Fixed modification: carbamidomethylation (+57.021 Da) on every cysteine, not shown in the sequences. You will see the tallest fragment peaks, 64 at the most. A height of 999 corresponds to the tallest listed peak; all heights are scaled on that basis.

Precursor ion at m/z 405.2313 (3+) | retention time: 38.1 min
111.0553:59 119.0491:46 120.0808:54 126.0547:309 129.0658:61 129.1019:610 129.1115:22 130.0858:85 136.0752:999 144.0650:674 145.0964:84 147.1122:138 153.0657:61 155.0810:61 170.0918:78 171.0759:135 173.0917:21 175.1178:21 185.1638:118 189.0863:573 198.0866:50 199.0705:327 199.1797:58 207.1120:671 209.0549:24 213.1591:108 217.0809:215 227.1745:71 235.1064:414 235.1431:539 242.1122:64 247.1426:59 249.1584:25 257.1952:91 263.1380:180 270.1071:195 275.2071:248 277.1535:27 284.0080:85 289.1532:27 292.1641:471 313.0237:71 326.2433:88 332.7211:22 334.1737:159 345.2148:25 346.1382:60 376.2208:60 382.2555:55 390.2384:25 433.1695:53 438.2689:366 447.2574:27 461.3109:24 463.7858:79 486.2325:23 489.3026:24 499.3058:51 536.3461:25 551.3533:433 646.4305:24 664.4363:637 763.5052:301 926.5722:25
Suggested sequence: DTAYVLLYKK, probability 99%
Mods: none; Elemental formula: C58H92N12O16; Theoretical neutral mass: 1212.6754 Da; Taxon: Homo sapiens; Precursor neutral mass: 1212.672 Da; Order not shown by the fragments: D1-T2
Peak identities: 147.1122 y1, 275.2071 y2, 438.2689 y3, 551.3533 y4, 664.4363 y5, 332.7211 y5^2+, 763.5052 y6, 382.2555 y6^2+, 926.5722 y7, 463.7858 y7^2+, 499.3058 y8^2+, 217.0809 b2, 129.1019 y1-18, 130.0858 y1-17, 257.1952 y2-18, 199.0705 b2-18, 270.1071 b3-18, 433.1695 b4-18, 189.0863 a2, 145.0964 internal-TA-28, 155.0810 internal-TA-18, 173.0917 internal-TA, 185.1638 internal-VL-28, 199.1797 internal-LL-28, 207.1120 internal-AY-28, 213.1591 internal-VL, 227.1745 internal-LL, 235.1064 internal-AY, 235.1431 internal-YV-28, 249.1584 internal-LY-28, 263.1380 internal-YV, 277.1535 internal-LY, 292.1641 internal-YK, 326.2433 internal-VLL, 334.1737 internal-AYV, 376.2208 internal-YVL, 390.2384 internal-LLY, 447.2574 internal-AYVL, 489.3026 internal-YVLL, 136.0752 Y immonium

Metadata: The sample was sourced from Homo sapiens. The proteins were cleaved with trypsin. The experiment used HCD for fragmentation.